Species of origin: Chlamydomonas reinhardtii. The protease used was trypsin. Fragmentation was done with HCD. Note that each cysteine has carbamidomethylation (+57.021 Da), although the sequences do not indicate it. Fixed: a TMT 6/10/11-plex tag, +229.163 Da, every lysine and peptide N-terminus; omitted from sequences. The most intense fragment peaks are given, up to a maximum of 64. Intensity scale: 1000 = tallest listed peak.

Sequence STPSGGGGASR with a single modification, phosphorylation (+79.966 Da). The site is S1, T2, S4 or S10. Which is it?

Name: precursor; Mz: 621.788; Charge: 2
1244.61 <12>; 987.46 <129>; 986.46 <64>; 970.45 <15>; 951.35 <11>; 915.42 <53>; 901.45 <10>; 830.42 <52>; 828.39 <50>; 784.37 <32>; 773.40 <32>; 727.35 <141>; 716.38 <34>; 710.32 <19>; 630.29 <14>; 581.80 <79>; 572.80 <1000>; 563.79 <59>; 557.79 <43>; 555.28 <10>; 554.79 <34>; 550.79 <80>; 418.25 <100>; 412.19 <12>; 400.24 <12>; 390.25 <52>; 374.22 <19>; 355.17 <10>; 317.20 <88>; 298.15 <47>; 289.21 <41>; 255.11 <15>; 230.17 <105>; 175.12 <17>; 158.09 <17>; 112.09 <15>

The assignment to S10 agrees with b6 at 716.38, b7 at 773.40 and b8 at 830.42, while the assignment to S4 does not. There is a fit between b2 at 418.25, b6 at 716.38 and b8 at 830.42 and S10, and none between b2 at 418.25, b6 at 716.38 and b8 at 830.42 and T2. Supporting ion data: b1 at 317.20, b2 at 418.25 and b8 at 830.42. Fit: S10, not S1. site: S10 | peptide: STPSGGGGAS[Phospho]R.

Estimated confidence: confident
Marked peaks:
| m/z | ion |
|---|---|
| 112.09 | immonium R-NH3 |
| 158.09 | y1-NH3 |
| 175.12 | y1 |
| 230.17 | tag ion |
| 289.21 | a1 |
| 317.20 | b1 |
| 390.25 | a2 |
| 400.24 | b2-H2O |
| 418.25 | b2 |
| 572.80 | prec-H3PO4 2+ |
| 630.29 | y8-H3PO4 |
| 716.38 | b6 |
| 727.35 | y9-H3PO4 |
| 773.40 | b7 |
| 828.39 | y10-H3PO4 |
| 830.42 | b8 |
| 901.45 | b9 |